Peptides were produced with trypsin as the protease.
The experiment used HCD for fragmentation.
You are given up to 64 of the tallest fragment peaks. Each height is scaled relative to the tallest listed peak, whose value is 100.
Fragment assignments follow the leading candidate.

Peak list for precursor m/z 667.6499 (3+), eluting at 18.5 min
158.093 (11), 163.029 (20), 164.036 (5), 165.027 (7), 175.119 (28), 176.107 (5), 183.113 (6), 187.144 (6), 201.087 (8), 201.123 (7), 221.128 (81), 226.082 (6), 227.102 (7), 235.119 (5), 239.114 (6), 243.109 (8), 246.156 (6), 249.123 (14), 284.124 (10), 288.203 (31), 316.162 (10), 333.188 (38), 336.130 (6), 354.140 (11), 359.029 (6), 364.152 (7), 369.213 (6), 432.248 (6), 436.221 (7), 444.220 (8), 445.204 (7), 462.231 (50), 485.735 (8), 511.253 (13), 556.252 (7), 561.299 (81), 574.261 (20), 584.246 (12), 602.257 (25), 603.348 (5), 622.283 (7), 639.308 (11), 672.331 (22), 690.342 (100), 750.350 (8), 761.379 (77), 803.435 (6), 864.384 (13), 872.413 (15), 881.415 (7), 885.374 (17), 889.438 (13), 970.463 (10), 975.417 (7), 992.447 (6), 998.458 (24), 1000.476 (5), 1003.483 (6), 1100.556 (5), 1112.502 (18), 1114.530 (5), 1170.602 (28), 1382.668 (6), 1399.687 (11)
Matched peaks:
- 175.12: y(1)
- 246.16: y(2)
- 333.19: y(3)
- 462.23: y(4)
- 561.30: y(5)
- 690.34: y(6)
- 761.38: y(7)
- 889.44: y(8)
- 1003.48: y(9)
- 1399.69: y(13)
- 249.12: b(2)
- 364.15: b(3)
- 602.26: b(5)
- 885.37: b(8)
- 998.46: b(9)
- 1112.50: b(10)
- 158.09: y(1)-NH3
- 316.16: y(3)-NH3
- 444.22: y(4)-H2O
- 445.20: y(4)-NH3
- 672.33: y(6)-H2O
- 872.41: y(8)-NH3
- 436.22: y(8)-H2O²⁺
- 584.25: b(5)-H2O
- 221.13: a(2)
- 574.26: a(5)
- 970.46: a(9)
- 201.09: int AE
- 227.10: int PE
- 235.12: int HP
- 239.11: int TH
- 243.11: int NQ
- 284.12: int PEG
- 336.13: int DTH-H2O
- 354.14: int DTH
- 511.25: int PEGLN
- 639.31: int PEGLNQ
Interpretation: TFDTHPEGLNQAEVESAR (confidence 99%)
Monoisotopic mass: 1999.9235 Da; Matched intensity: 77%; Neutral mass: 1999.928 Da; Order not fixed by the main ion series: T1-F2, T4-H5, P6-G8